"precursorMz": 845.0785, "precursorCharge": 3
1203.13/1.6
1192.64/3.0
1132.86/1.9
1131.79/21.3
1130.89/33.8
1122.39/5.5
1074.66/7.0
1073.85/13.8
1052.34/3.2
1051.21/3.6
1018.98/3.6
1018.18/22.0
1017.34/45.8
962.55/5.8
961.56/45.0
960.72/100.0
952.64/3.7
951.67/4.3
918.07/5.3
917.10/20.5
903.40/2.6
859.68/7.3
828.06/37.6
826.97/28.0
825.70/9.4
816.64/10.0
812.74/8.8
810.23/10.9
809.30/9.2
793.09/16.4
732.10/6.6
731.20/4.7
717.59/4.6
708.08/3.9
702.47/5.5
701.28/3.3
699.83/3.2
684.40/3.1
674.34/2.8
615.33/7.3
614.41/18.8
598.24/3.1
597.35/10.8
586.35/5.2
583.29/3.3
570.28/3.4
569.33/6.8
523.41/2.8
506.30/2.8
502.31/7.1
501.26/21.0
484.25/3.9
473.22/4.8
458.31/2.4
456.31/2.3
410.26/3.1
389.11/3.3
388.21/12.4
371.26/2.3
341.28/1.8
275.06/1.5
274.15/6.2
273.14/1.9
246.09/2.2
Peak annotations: 674.34 (y5), 859.68 (y15++), 917.10 (y16++ +D), 960.72 (y17++ +S), 1017.34 (y18++ +I), 1073.85 (y19++ +L), 1130.89 (y20++ +N), 274.15 (b2 +C(cam)L), 388.21 (b3 +N), 501.26 (b4 +L), 614.41 (b5 +I), 701.28 (b6 +S), 816.64 (b7 +D), 793.09 (y14-H2O++), 371.26 (b3-NH3), 484.25 (b4-NH3), 597.35 (b5-NH3), 684.40 (b6-NH3), 246.09 (a2), 389.11 (b3 iso1), 502.31 (b4 iso1), 598.24 (b5-NH3 iso1), 615.33 (b5 iso1)
Best hit: C(cam)LNLISDS(fo)NINNSSVAEKEEIR [doubtful, 20%]; else C(cam)LNLISDSNINNSS(fo)VAEKEEIR [doubtful, 10%]; else C(cam)LNLISDSNINNS(fo)SVAEKEEIR [doubtful, 10%]
Positional isomers that this scan does not fully resolve.
Neutral mass: 2532.214 Da

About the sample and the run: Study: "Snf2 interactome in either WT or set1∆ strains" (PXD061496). The material is from Saccharomyces cerevisiae. Conditions of this sample: material: Snf2-GFP affinity purification; extract: GFP nanobody pull-down, in-gel trypsin digest. Digestion: trypsin. The instrument was Orbitrap Fusion. MS2 resolution: low (0.5 m/z tolerance).